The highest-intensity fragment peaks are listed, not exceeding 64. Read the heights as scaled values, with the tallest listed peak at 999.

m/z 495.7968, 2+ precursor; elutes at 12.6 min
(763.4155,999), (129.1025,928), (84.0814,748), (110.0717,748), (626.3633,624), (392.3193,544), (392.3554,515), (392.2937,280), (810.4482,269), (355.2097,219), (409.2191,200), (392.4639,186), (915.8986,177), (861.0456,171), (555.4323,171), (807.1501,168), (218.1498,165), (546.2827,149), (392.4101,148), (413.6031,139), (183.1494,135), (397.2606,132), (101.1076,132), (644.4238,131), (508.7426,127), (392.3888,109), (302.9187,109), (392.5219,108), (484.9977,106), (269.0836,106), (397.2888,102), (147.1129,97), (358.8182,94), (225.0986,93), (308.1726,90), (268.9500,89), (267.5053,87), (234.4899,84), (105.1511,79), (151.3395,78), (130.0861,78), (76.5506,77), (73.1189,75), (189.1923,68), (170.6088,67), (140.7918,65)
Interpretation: KVHSALHAK (confidence 99%)
Modified residues: none
Formula: C44H75N15O11
Theoretical neutral mass: 989.5770 Da
Precursor mass error: +2.0 ppm
Peaks accounted for: 84.0814 = imm K-NH3, 101.1076 = a1, 110.0717 = imm H, 129.1025 = y1-H2O, 130.0861 = y1-NH3, 147.1129 = y1, 218.1498 = y2, 355.2097 = y3, 409.2191 = HSAL internal, 626.3633 = y6, 763.4155 = y7

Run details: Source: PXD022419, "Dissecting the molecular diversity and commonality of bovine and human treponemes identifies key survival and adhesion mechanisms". Sample conditions: organism: Treponema phagedenis; material: cell pellet. Protein cleavage by trypsin. Spectrometer: Q Exactive.